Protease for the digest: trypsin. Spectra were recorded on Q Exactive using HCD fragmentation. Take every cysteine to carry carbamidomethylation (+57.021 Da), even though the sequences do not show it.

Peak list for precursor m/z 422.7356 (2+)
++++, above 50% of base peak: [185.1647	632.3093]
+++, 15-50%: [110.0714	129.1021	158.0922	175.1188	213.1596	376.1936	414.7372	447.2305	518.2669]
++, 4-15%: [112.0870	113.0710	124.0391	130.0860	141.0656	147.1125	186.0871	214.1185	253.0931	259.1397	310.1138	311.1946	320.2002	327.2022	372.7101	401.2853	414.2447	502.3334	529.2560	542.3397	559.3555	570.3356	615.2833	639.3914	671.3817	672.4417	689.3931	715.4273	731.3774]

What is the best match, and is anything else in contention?
LVNAAGSGR
Confidence: confident, 99%

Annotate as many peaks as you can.
112.0870: immonium R-17
158.0922: y1-17
175.1188: y1
185.1647: a2
186.0871: int. NA
213.1596: b2
214.1185: int. VN
327.2022: b3
376.1936: y4
447.2305: y5
518.2669: y6
615.2833: y7-17
632.3093: y7
731.3774: y8

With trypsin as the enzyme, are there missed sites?
No, none.